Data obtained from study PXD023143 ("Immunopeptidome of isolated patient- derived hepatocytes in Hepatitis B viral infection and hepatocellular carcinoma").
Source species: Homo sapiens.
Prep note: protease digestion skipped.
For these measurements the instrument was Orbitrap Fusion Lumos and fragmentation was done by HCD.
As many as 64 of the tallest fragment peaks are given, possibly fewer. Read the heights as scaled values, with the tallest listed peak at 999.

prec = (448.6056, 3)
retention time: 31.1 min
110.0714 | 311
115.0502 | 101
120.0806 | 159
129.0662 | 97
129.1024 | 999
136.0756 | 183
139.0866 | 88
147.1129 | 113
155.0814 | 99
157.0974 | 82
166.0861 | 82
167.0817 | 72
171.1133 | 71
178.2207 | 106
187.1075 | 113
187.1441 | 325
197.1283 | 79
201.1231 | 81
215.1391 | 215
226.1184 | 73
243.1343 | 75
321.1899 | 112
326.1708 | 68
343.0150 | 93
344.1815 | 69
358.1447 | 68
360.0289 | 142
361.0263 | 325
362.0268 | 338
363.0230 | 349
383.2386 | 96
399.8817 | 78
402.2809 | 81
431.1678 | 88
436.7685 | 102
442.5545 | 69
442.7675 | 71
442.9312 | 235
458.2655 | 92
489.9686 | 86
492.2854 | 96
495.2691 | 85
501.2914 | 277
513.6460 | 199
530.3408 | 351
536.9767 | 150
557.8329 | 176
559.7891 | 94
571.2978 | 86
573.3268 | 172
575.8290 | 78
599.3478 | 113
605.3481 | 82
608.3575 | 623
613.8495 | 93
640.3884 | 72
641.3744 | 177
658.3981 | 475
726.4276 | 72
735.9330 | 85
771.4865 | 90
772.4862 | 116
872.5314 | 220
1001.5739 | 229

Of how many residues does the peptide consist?
Residue count: 11.

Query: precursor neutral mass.
It comes to 1342.795 Da, via (m/z − 1.00728) × 3.

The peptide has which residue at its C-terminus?
K = lysine.

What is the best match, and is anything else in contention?
KTLETLQQRVK, high

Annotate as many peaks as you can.
y1-18 = 129.10, y1 = 147.11, y5-17^2 = 321.19, internal-TLE-18 = 326.17, internal-TLE = 344.18, y3 = 402.28, y7^2 = 436.77, precursor-17^3 = 442.93, y8-18^2 = 492.29, y8^2 = 501.29, y4 = 530.34, y9^2 = 557.83, b5 = 573.33, b10^2 = 599.35, y10^2 = 608.36, y5-17 = 641.37, y5 = 658.40, y6 = 771.49, y7 = 872.53, y8 = 1001.57

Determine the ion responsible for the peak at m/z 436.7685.
m/z 436.7685 is due to y7^2, that is, the last 7 residues (TLQQRVK), charge 2+.

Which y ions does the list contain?
y1, y3, y4, y5, y6, y7, y8, y9 and y10.

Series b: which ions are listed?
b5 and b10.

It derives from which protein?
Golgin subfamily A member 4 (GOLGA4, Q13439), residues 279 to 289.